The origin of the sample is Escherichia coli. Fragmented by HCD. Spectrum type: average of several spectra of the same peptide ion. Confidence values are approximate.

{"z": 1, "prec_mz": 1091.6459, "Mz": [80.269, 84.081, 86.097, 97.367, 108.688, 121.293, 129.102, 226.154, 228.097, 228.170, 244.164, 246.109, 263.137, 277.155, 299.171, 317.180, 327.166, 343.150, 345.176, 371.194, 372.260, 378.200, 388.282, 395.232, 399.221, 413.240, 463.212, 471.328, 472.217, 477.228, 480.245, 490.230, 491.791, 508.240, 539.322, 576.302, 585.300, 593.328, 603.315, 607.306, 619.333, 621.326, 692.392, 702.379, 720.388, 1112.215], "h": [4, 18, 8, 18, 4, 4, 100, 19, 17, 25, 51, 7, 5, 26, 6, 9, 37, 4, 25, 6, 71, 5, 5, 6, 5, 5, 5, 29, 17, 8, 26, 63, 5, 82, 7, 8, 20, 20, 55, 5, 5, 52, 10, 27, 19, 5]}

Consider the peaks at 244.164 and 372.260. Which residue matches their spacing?
Spacing 128.096 -> lysine (K), residue mass 128.095.

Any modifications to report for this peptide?
None to report.

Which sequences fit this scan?
TGSVYIVKPK
Reliability: 99%

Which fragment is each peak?
129.10: y1-H2O
508.24: b5
372.26: y3
490.23: b5-H2O
603.32: b6-H2O
621.33: b6
244.16: y2
471.33: y4
702.38: b7-H2O
277.16: int YI
480.25: a5
228.17: int VK
345.18: b4
593.33: a6
720.39: b7
226.15: y2-H2O
84.08: immonium K-NH3
692.39: a7
317.18: a4
86.10: immonium L/I
246.11: b3
263.14: int VY